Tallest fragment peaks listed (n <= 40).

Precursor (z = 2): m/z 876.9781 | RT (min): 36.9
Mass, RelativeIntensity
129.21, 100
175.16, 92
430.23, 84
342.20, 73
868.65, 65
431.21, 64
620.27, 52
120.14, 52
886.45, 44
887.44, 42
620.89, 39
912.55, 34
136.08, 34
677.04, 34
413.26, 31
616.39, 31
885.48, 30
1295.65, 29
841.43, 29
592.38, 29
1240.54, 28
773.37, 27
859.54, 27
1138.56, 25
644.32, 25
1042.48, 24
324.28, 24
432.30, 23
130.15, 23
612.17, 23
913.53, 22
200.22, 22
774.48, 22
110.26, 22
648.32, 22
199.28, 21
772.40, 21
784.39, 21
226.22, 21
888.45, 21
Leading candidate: GFHVERDQVGNILIR (99%)
Theoretical neutral mass: 1751.9431 Da; Precursor error: -0.8 ppm; Share of listed intensity explained: 37%; Cleavages seen: 7 of 14; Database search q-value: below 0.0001; Protein match: Cytosol non-specific dipeptidase (pepD, P15288); Protein's organism: Escherichia coli; Stretches of unproven order: G1-H3, V4-E5, R6-D7, V9-N11
Peaks accounted for: 110.26 = imm H | 120.14 = imm F | 175.16 = y1 | 324.28 = b3-H2O | 342.20 = b3 | 413.26 = a4 | 592.38 = y10++ | 620.27 = b11++ | 677.04 = b12++ | 784.39 = y7 | 841.43 = b7 | 912.55 = y8 | 913.53 = y8 13C | 1295.65 = y11-NH3

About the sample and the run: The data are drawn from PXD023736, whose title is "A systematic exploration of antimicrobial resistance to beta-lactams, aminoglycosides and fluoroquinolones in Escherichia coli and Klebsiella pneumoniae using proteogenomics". The sample under study is from Escherichia coli. Clinical Escherichia coli and Klebsiella pneumoniae isolates were profiled by whole genome sequencing, broth microdilution susceptibility testing and shotgun proteomics to see which antimicrobial resistance proteins can be detected by LC-MS/MS and explain resistance to beta-lactams, aminoglycosides and fluoroquinolones. Protein abundances, including porins, were compared between resistant and susceptible isolates. Sample conditions: material: cell pellet; medium: Mueller-Hinton II broth; time: overnight culture. Proteolytic enzyme: trypsin. For these measurements the instrument was Orbitrap Fusion Lumos and fragmentation was done by HCD. Expect fragment mass errors of up to 0.5 m/z.